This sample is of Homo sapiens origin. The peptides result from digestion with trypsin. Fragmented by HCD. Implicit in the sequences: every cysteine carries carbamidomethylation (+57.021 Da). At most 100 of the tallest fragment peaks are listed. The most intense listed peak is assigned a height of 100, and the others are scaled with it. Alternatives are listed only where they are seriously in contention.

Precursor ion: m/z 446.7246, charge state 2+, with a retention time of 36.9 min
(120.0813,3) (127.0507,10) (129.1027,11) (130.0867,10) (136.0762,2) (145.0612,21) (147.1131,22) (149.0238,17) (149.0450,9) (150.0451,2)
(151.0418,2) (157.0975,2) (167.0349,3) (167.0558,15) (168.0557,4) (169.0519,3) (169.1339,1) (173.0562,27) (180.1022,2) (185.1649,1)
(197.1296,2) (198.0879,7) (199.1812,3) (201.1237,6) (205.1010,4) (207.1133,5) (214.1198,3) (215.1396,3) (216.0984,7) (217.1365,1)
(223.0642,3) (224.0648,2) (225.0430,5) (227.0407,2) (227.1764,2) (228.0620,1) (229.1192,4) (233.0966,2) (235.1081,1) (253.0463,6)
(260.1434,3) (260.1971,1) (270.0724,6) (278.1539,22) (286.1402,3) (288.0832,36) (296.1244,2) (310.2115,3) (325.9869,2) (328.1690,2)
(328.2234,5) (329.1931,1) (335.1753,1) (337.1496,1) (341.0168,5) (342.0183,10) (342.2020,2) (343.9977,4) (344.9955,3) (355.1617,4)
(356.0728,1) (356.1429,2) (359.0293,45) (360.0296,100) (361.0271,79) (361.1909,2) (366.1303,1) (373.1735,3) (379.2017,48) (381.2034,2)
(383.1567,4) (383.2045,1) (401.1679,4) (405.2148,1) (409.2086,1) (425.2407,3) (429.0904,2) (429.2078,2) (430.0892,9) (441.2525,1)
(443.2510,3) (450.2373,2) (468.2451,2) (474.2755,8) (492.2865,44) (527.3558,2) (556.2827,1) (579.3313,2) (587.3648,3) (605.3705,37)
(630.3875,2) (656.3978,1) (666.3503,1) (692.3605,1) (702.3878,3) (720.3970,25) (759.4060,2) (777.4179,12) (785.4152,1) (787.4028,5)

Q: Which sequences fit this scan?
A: N(deam)GDLLTMK
Posterior probability: 0.99
Lower-ranked matches: none close

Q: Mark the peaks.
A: 147.1131 = y(1); 278.1539 = y(2); 379.2017 = y(3); 492.2865 = y(4); 605.3705 = y(5); 720.3970 = y(6); 777.4179 = y(7); 173.0562 = b(2); 288.0832 = b(3); 401.1679 = b(4); 129.1027 = y(1)-18; 130.0867 = y(1)-17; 260.1434 = y(2)-18; 361.1909 = y(3)-18; 474.2755 = y(4)-18; 587.3648 = y(5)-18; 702.3878 = y(6)-18; 759.4060 = y(7)-18; 270.0724 = b(3)-18; 383.1567 = b(4)-18; 145.0612 = a(2); 373.1735 = a(4); 197.1296 = internal LT-18; 199.1812 = internal LL-28; 201.1237 = internal DL-28; 205.1010 = internal TM-28; 215.1396 = internal LT; 227.1764 = internal LL; 229.1192 = internal DL; 233.0966 = internal TM; 286.1402 = internal GDL; 310.2115 = internal LLT-18; 328.2234 = internal LLT; 342.2020 = internal DLL; 443.2510 = internal DLLT